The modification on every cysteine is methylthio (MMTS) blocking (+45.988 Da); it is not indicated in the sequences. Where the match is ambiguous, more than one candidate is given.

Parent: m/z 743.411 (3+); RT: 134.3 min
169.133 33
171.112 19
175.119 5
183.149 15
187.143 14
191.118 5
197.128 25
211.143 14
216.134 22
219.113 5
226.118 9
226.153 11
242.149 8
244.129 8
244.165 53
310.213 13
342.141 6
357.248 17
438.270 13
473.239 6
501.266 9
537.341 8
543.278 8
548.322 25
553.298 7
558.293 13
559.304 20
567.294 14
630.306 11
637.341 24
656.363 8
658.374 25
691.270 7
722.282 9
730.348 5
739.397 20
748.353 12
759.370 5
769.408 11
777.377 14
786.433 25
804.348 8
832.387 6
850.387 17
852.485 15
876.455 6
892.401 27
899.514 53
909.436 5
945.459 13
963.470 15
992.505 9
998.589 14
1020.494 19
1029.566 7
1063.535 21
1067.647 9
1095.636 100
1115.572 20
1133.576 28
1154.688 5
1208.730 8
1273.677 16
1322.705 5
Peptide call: GISKDEFDKLPVLQVSDLPK
ID confidence: high
PTMs: none; Monoisotopic mass: 2227.2100 Da; Intensity explained: 71%; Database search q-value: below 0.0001; From protein: Protein SAN1 (SAN1, P22470); Residues: 140-159; Organism: Saccharomyces cerevisiae; Observed mass: 2227.211 Da
Fragment matches:
244.165	y2
357.248	y3
559.304	y5
658.374	y6
786.433	y7
899.514	y8
998.589	y9
1095.636	y10
548.322	y10²⁺
1208.730	y11
1029.566	y18²⁺
171.112	b2
501.266	b5
630.306	b6
777.377	b7
892.401	b8
1020.494	b9
1133.576	b10
567.294	b10²⁺
226.153	y2-H2O
769.408	y7-NH3
759.370	b7-H2O
1115.572	b10-H2O
558.293	b10-H2O²⁺
992.505	a9
169.133	int(PV-CO)
183.149	int(LP-CO)
197.128	int(PV)
211.143	int(LP)
216.134	int(SK)
242.149	int(LQ)
244.129	int(KD)
310.213	int(LPV)
438.270	int(PVLQ)
537.341	int(PVLQV)

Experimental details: The biological source of the sample is Saccharomyces cerevisiae. The sample: material: whole cell lysate, affinity pulldown eluate; medium: YPD; time: mid-exponential phase. The peptides come from proteins digested with trypsin. The instrument in this experiment was Q Exactive.